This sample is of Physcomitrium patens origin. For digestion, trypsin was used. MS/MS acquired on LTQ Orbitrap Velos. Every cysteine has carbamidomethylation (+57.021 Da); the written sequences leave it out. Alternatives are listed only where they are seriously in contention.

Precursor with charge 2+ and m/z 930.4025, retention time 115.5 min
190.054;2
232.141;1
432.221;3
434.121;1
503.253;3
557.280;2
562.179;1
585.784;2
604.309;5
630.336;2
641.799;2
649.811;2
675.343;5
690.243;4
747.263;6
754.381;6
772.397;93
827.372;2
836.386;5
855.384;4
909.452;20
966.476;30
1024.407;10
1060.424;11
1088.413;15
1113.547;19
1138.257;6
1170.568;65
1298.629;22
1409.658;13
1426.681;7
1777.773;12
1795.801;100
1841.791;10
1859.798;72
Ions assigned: {"772.397": "y8", "1859.798": "precursor", "1170.568": "y12", "966.476": "y10", "1298.629": "y13", "909.452": "y9", "1113.547": "y11", "1088.413": "b9", "1409.658": "y14-NH3", "1060.424": "a9", "1024.407": "b9-CH4SO", "1426.681": "y14", "747.263": "b6", "754.381": "y8-H2O", "675.343": "y7", "604.309": "y6", "690.243": "b5", "432.221": "y4", "503.253": "y5", "827.372": "y16-NH3 2+", "190.054": "b1", "649.811": "y13 2+", "557.280": "y11 2+", "585.784": "y12 2+", "562.179": "b4", "434.121": "b3", "232.141": "y2"}
Plausible peptides:
* (+42.01)-M(+15.99)EDQQGFGHPATAAEGR: 99%
PTMs: acetylation on the N-terminus and oxidation on M1 | Chemical formula: C76H114N24O29S | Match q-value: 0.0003 | Order not fixed by the main ion series: E2-D3, A14-E15, G16-R17